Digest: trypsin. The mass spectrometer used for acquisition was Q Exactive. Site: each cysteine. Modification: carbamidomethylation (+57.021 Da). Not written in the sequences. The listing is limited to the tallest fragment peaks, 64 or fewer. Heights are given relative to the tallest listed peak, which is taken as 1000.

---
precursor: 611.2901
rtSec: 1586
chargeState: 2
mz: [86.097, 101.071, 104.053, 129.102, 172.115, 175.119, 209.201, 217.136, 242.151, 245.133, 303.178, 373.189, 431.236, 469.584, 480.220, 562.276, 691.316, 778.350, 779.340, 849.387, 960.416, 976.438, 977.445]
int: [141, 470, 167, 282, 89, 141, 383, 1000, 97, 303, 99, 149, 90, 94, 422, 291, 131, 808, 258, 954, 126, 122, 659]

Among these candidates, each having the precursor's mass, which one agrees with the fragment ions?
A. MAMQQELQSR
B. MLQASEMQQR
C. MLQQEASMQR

Answer: B

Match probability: 0.99
Ion assignments: y1 at 175.119, y2 at 303.178, y3 at 431.236, y4 at 562.276, y5 at 691.316, y6 at 778.350, y7 at 849.387, y8 at 977.445, b2 at 245.133, b3 at 373.189, y8-NH3 at 960.416, y8-H2O^2 at 480.220, a2 at 217.136, int LQ at 242.151, immonium L/I at 86.097, immonium Q at 101.071, immonium M at 104.053